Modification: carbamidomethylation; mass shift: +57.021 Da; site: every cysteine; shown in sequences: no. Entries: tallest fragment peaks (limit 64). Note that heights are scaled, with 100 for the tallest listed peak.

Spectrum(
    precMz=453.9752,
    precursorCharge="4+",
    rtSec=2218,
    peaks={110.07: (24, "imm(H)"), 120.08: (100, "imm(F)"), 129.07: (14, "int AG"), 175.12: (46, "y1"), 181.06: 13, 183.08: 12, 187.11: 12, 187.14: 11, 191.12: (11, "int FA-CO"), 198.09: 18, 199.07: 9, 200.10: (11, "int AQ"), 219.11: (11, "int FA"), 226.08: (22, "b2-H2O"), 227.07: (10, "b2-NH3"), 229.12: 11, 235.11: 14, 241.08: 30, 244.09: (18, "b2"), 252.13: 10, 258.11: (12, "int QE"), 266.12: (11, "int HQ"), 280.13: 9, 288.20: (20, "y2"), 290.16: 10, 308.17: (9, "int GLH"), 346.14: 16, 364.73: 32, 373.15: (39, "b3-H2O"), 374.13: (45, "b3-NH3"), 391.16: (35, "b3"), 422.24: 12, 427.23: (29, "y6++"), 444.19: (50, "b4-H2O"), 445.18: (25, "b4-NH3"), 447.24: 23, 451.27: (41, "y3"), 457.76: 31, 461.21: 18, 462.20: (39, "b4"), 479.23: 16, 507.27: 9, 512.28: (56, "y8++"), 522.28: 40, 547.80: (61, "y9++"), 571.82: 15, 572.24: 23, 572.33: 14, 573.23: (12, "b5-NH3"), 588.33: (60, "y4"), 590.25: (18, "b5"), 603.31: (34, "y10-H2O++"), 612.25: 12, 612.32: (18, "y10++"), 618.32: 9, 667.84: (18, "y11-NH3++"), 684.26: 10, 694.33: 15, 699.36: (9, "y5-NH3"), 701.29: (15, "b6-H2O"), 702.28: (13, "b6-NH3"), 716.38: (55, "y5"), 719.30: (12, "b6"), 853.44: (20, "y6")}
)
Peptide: QDFAQEAGLHQHYIR
Conf.: 99%
Modifications: none
Elemental formula: C80H117N25O24
Monoisotopic mass: 1811.8703 Da
Share of listed intensity explained: 69%
Backbone bonds with an ion: 12 of 14
Organism: Homo sapiens
Observed mass: 1811.872 Da
Order taken from the database: Q1-D2, G8-L9

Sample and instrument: The specimen is from Homo sapiens. Fragmentation was done with HCD.